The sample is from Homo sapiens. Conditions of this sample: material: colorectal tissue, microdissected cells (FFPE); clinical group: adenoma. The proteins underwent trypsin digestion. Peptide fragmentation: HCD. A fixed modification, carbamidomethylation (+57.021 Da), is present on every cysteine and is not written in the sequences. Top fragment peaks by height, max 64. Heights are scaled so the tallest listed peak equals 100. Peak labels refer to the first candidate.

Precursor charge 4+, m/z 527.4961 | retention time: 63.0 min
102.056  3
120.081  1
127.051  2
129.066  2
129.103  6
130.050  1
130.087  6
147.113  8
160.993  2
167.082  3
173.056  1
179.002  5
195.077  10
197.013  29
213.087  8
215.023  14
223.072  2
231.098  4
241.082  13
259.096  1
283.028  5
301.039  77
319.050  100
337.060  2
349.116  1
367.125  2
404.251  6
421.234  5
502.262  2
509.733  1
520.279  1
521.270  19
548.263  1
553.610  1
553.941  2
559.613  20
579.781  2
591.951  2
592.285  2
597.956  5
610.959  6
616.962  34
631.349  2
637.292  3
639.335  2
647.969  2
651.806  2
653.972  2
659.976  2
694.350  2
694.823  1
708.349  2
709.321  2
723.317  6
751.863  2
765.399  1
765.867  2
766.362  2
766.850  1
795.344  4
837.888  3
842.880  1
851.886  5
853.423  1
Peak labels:
mz,ion
102.056,a1
129.103,y1-H2O
130.087,y1-NH3
147.113,y1
231.098,a2
241.082,b2-H2O
259.096,b2
404.251,y4
421.234,y11+++
502.262,y13+++
521.270,y14+++
559.613,y15+++
597.956,y16+++
616.962,y17+++
631.349,y11++
659.976,y18+++
Peptide: EEGDDGQDLRRTESDSGLK
Chance of being right: 99%
Molecular formula: C82H135N27O38; Mass error: +4.3 ppm; Bond coverage: 9 of 18; Protein: A-kinase anchor protein 13 (AKAP13, Q12802); Residues: 2485-2503; Organism: Homo sapiens; Neutral mass: 2105.955 Da